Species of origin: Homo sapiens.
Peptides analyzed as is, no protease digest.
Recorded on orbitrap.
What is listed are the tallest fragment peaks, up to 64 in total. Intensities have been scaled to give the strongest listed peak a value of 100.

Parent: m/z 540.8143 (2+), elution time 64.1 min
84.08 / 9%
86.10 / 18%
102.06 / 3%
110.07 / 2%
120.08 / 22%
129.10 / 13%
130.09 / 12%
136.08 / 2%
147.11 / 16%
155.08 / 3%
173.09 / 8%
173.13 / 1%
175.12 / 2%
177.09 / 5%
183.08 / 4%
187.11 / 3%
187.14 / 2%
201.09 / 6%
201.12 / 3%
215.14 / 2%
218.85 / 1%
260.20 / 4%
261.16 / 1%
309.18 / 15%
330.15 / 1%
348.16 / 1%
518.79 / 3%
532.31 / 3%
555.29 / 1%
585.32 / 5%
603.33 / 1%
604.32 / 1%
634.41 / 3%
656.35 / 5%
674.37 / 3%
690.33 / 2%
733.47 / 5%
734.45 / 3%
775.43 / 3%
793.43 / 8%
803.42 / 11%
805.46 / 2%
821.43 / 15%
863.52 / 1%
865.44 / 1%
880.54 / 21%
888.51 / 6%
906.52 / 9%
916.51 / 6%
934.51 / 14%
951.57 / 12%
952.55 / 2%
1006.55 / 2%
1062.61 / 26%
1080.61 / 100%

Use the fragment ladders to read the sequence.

The precursor ion at m/z 540.8143 carries charge 2+, so its neutral mass is 1079.614 Da.

The y ladder begins at 19.018 (water plus a proton) and is read from the C-terminus:
y1 147.11: +128.09 = K
y2 260.20: +113.09 = L/I
y 634.41: +374.21 = an unread stretch
y 733.47: +99.06 = V
y 880.54: +147.07 = F
y 951.57: +71.03 = A
The gap from the last y ion to the whole peptide (MH+) is 129.05, which corresponds to E

Start at 1.007 (a proton) and follow the b series from the N-terminus:
b2 201.09: +200.08 = perhaps A + E (order unknown)
b3 348.16: +147.07 = F
b5 603.33: +255.17 = perhaps R + V (order unknown)
b6 674.37: +71.04 = A
b7 821.43: +147.06 = F
b8 934.51: +113.08 = L/I
From the end of the b ladder to the whole peptide (MH+, less water): 128.10 = K

Given the precursor mass, the b ion at 603.33 and the y ion at 634.41 break bonds that are 156.11 apart: R

Sequence matched: EAFVRAFLK (theoretical mass 1079.613 Da). Caveat: nothing in these steps tells L from I.

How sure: near certain, 99%
Peak annotations: {"147.11": "y(1)", "260.20": "y(2)", "634.41": "y(5)", "733.47": "y(6)", "880.54": "y(7)", "951.57": "y(8)", "201.09": "b(2)", "348.16": "b(3)", "603.33": "b(5)", "674.37": "b(6)", "821.43": "b(7)", "934.51": "b(8)", "129.10": "y(1)-H2O", "130.09": "y(1)-NH3", "863.52": "y(7)-NH3", "183.08": "b(2)-H2O", "330.15": "b(3)-H2O", "585.32": "b(5)-H2O", "656.35": "b(6)-H2O", "803.42": "b(7)-H2O", "916.51": "b(8)-H2O", "102.06": "a(1)", "173.09": "a(2)", "793.43": "a(7)", "906.52": "a(8)", "84.08": "Imm-K-NH3", "86.10": "Imm-L/I", "120.08": "Imm-F"}